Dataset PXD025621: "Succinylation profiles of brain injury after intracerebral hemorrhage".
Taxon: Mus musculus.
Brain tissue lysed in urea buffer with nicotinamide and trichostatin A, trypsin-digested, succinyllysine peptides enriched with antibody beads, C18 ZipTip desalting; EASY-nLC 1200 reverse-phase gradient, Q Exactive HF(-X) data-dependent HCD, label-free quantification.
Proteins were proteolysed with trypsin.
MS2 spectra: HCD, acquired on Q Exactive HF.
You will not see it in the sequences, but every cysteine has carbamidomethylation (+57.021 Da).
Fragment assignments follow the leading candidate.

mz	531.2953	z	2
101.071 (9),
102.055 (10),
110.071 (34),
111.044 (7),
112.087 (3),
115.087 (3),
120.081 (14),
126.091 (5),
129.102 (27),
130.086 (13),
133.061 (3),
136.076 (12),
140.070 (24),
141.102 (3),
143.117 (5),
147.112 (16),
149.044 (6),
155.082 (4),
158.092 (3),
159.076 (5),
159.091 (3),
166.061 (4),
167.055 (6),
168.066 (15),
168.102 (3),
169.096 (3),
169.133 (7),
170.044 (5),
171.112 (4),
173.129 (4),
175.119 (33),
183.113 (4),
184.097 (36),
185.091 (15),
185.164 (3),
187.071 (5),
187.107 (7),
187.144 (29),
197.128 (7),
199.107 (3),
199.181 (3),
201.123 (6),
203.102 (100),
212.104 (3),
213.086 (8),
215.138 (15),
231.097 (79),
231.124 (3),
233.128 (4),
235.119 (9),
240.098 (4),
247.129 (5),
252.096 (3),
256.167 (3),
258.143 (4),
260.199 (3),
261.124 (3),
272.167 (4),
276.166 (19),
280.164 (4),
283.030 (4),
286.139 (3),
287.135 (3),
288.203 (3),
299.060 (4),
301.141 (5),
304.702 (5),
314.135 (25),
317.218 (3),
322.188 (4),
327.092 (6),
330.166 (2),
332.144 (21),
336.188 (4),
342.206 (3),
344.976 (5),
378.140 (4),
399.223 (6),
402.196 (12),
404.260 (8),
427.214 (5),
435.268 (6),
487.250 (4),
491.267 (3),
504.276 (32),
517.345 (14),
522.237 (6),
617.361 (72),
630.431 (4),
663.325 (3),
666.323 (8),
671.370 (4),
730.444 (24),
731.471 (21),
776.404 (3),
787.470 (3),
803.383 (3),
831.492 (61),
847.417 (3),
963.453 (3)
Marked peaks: 175.119 y_1+, 276.166 y_2+, 504.276 y_3+, 617.361 y_4+, 730.444 y_5+, 831.492 y_6+, 231.097 b_2+, 332.144 b_3+, 158.092 y_1-NH3+, 487.250 y_3-NH3+, 213.086 b_2-H2O+, 314.135 b_3-H2O+, 427.214 b_4-H2O+, 203.102 a_2+, 187.144 internal-TI-CO, 197.128 internal-TI-H2O, 215.138 internal-TI, 330.166 internal-K(+100.02)T, 102.055 imm E, 112.087 imm R-NH3
Candidate: TETILK(+100.02)TR, 99%
Mods: succinylation on K6
Molecular formula: C45H80N12O17
Theoretical neutral mass: 1060.5764 Da
Error: -0.4 ppm
Explained intensity: 51%
Bonds covered: 6 of 7
Taxon: Mus musculus
Residues the ladder does not order: T1-E2